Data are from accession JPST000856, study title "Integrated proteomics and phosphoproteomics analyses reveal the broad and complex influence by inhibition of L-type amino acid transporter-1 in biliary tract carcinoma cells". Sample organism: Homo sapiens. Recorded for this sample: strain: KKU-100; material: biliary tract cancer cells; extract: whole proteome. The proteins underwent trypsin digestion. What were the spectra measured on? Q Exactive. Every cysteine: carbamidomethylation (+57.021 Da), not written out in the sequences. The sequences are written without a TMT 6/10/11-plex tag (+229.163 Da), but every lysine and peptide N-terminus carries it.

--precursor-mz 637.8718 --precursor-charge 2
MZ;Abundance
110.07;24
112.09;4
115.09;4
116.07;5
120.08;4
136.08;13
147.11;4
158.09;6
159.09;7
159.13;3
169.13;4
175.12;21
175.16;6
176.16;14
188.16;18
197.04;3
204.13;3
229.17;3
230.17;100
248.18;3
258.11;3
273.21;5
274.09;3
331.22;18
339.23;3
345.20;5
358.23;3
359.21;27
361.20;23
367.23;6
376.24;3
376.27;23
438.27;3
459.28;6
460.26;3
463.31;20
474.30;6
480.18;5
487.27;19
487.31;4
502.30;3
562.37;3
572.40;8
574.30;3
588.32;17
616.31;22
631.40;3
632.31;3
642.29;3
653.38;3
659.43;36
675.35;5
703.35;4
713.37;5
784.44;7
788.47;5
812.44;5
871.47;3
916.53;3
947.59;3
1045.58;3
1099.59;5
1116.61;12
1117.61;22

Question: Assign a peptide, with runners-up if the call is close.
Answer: EQEPVSK - 99%

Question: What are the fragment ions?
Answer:
tag ion: 230.17
a1: 331.22
b1: 359.21
y1: 376.27
a2: 459.28
y2: 463.31
b2: 487.27
y3: 562.37
a3: 588.32
b3: 616.31
y4: 659.43
b4: 713.37
a5: 784.44
y5: 788.47
b5: 812.44
y6: 916.53

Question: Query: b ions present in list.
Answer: b1, b2, b3, b4 and b5.

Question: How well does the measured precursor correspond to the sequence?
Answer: Theoretical m/z = 637.8715, thus error = +0.5 ppm.

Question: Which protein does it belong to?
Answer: Zinc finger protein 280D (ZNF280D, Q6N043), residues 747 to 753.

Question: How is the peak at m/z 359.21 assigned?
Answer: The ion observed at m/z 359.21 is b1. It represents the first residue (E), charge 1+.